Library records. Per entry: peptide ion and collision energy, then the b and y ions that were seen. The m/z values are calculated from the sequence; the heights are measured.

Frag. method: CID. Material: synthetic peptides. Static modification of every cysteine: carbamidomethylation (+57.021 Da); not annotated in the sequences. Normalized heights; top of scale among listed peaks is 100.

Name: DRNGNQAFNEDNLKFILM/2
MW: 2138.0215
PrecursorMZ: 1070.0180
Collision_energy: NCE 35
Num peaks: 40
376.226 1 y3+
386.178 1 b3+
443.200 3 b4+
509.228 1 b9++
523.295 3 y4+
557.243 7 b5+
631.263 1 b11++
651.390 7 y5+
685.301 17 b6+
688.285 4 b12++
692.352 2 y11++
727.871 4 y12++
744.827 15 b13++
756.338 24 b7+
764.474 3 y6+
808.874 14 b14++
878.517 13 y7+
882.408 63 b15++
903.407 48 b8+
934.454 6 y16++
938.950 100 b16++
993.544 6 y8+
995.492 66 b17++
1012.505 62 y17++
1017.450 18 b9+
1122.586 4 y9+
1146.492 26 b10+
1236.629 5 y10+
1261.519 43 b11+
1375.562 16 b12+
1383.698 3 y11+
1454.735 7 y12+
1488.646 55 b13+
1582.793 2 y13+
1616.741 13 b14+
1696.836 1 y14+
1753.858 1 y15+
1763.810 1 b15+
1867.901 1 y16+
1876.894 1 b16+

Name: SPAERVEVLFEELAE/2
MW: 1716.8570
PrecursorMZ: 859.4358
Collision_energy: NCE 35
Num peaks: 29
332.182 2 y3+
385.172 1 b4+
385.196 1 b7++
434.730 1 b8++
461.224 4 y4+
491.272 1 b9++
541.273 4 b5+
564.806 3 b10++
590.267 8 y5+
629.327 20 b11++
640.341 4 b6+
667.354 6 y11++
693.849 27 b12++
737.335 11 y6+
750.391 28 b13++
767.393 5 y13++
769.384 12 b7+
785.909 100 b14++
850.419 44 y7+
868.452 15 b8+
949.488 3 y8+
981.536 15 b9+
1078.530 1 y9+
1128.605 11 b10+
1177.599 1 y10+
1257.647 25 b11+
1386.690 6 b12+
1499.774 2 b13+
1570.811 1 b14+

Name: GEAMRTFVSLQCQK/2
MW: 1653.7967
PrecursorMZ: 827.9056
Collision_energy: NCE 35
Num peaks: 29
258.108 4 b3+
275.171 2 y2+
389.149 1 b4+
397.187 1 b7++
435.202 17 y3+
490.237 2 b9++
505.260 2 y8++
545.250 16 b5+
563.261 9 y4+
633.835 2 y10++
646.298 6 b6+
676.345 16 y5+
690.824 5 b12++
699.355 13 y11++
734.874 65 y12++
763.377 100 y6+
793.366 22 b7+
799.395 13 y13++
862.445 10 y7+
892.435 63 b8+
979.467 17 b9+
1009.514 6 y8+
1092.551 37 b10+
1110.561 10 y9+
1220.609 43 b11+
1266.662 3 y10+
1380.640 16 b12+
1397.703 1 y11+
1508.698 11 b13+

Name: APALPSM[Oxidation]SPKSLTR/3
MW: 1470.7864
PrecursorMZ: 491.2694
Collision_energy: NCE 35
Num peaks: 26
169.097 8 b2+
175.119 1 y1+
195.129 1 y3++
240.134 10 b3+
276.167 1 y2+
351.219 1 y6++
353.218 22 b4+
389.251 1 y3+
394.735 1 y7++
450.271 1 b5+
476.283 1 y4+
511.769 2 y9++
537.303 1 b6+
542.279 1 b11++
560.295 100 y10++
604.378 1 y5+
616.837 23 y11++
649.345 1 b13++
652.356 64 y12++
684.339 1 b7+
701.430 5 y6+
771.371 1 b8+
788.462 1 y7+
868.423 1 b9+
935.498 1 y8+
1119.583 1 y10+

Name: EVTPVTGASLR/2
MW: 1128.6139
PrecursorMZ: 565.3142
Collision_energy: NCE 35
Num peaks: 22
175.119 3 y1+
229.118 8 b2+
252.150 1 y5++
288.203 4 y2+
330.166 14 b3+
352.208 1 y7++
375.235 23 y3+
400.735 100 y8++
427.219 1 b4+
446.272 6 y4+
451.259 59 y9++
503.294 40 y5+
526.287 4 b5+
604.341 66 y6+
627.335 3 b6+
684.356 1 b7+
703.410 5 y7+
755.393 2 b8+
800.462 80 y8+
842.425 1 b9+
901.510 23 y9+
955.509 1 b10+

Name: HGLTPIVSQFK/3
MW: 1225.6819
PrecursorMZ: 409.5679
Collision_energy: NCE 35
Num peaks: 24
147.113 6 y1+
195.088 7 b2+
205.113 2 b4++
253.640 72 b5++
255.140 6 y4++
294.181 8 y2+
304.674 55 y5++
308.172 15 b3+
310.182 55 b6++
359.716 83 b7++
403.232 42 b8++
422.240 8 y3+
460.266 1 y8++
467.261 3 b9++
506.272 29 b5+
509.272 53 y4+
540.795 16 b10++
545.319 3 y10++
608.340 100 y5+
619.356 49 b6+
718.425 4 b7+
721.424 6 y6+
818.477 1 y7+
933.515 1 b9+

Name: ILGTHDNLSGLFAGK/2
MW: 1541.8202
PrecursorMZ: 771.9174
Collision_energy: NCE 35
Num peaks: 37
227.175 1 b2+
275.171 10 y3+
284.197 2 b3+
340.192 1 y7++
376.190 1 b7++
385.245 2 b4+
422.240 22 y4+
453.756 1 y9++
476.248 4 b9++
511.269 3 y10++
522.303 10 b5+
535.324 6 y5+
561.301 5 b11++
579.799 53 y11++
592.345 16 y6+
630.323 19 y12++
634.835 4 b12++
637.330 15 b6+
658.833 100 y13++
679.377 32 y7+
698.865 6 b14++
715.375 49 y14++
751.373 16 b7+
792.461 12 y8+
864.457 18 b8+
906.504 34 y9+
951.489 8 b9+
1008.511 11 b10+
1021.531 47 y10+
1121.595 31 b11+
1158.590 29 y11+
1259.638 2 y12+
1268.663 25 b12+
1316.659 20 y13+
1339.700 24 b13+
1396.722 12 b14+
1429.743 1 y14+